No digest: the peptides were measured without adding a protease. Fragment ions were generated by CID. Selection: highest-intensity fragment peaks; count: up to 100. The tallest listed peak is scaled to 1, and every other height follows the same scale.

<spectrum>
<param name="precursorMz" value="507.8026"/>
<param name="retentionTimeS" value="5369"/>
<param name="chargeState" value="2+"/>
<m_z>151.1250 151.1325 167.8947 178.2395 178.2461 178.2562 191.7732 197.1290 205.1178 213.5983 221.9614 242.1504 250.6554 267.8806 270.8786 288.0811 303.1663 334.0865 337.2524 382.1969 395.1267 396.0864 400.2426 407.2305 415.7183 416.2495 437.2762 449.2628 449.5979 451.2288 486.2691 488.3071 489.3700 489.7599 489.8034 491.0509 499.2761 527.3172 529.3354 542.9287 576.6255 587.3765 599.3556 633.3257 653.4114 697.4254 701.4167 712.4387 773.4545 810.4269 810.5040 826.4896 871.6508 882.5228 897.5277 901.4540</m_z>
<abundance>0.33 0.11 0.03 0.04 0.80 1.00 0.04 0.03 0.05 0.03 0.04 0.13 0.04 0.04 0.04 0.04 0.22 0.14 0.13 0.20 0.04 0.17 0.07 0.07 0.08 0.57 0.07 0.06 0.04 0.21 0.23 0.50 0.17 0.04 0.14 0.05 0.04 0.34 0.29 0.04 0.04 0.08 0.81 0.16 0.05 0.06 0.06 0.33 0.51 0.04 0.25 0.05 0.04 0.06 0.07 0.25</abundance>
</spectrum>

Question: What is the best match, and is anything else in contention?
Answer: GLAPFLLNAV [0.99]

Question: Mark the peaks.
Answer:
242.1504	b3
303.1663	y3
416.2495	y4
486.2691	b5
529.3354	y5
599.3556	b6
712.4387	b7
773.4545	y7
826.4896	b8
897.5277	b9
Probable co-eluting peptide: SLINVGLISV (2+), giving y2 205.1178, y5 488.3071, b5 527.3172, y6 587.3765, b7 697.4254, y7 701.4167, b8 810.5040